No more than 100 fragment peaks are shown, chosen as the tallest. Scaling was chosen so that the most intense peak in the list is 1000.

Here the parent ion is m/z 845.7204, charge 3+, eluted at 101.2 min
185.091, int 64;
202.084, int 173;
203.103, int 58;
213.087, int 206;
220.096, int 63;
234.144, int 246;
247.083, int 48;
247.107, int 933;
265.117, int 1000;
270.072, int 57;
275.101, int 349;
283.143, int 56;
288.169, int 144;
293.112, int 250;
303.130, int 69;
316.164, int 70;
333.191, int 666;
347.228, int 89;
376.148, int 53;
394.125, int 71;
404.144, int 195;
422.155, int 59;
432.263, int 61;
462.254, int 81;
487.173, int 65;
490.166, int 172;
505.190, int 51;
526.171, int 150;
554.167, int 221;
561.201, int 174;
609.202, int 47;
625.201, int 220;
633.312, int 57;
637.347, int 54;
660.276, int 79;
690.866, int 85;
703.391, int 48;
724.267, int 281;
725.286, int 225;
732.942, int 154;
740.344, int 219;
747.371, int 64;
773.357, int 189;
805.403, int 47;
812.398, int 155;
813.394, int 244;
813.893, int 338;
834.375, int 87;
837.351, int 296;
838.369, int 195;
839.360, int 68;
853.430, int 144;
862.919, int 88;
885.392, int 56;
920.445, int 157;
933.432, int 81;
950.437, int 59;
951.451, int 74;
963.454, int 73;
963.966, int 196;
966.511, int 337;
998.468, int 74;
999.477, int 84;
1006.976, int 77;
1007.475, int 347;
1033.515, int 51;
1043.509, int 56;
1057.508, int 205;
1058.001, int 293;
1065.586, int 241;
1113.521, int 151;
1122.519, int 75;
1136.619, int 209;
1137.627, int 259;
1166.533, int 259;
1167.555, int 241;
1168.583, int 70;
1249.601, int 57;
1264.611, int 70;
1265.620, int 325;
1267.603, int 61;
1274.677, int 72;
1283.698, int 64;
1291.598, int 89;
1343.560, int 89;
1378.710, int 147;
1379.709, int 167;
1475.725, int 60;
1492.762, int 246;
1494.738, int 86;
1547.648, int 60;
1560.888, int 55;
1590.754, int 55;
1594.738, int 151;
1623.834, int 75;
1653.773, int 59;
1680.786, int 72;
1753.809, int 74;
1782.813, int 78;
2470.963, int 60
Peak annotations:
265.117  a2
275.101  b2-18
293.112  b2
303.130  internal-SNT
316.164  y2-17
333.191  y2
404.144  b3-18
422.155  b3
432.263  y3
505.190  b4-18
633.312  y10^2
812.398  y13^2
862.919  y14^2
963.454  y16^2
998.468  y17-17^2
1006.976  y17^2
1057.508  y18^2
1058.001  y18^2 iso1
1113.521  y19-17^2
1265.620  y10
1378.710  y11
1379.709  y11 iso1
1475.725  y12-17
1492.762  y12
Top hit: EYETSSNTMNIVSDRDNFVWK
Reliability: confident
PTMs: none
Elemental formula: C109H163N29O39S
Error: +0.4 ppm
Explained intensity: 32%
Cleavages seen: 11 of 20
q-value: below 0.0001
Stretches of unproven order: E1-Y2, S6-N7, V12-F18, W20-K21

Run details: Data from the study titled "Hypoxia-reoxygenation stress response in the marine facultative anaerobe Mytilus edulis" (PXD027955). Species sampled: Mytilus edulis. Sample details: material: digestive gland mitochondria; extract: phosphoprotein enrichment; treatment: normoxic control. The proteins were cleaved with trypsin. The experiment used Q Exactive as its mass spectrometer.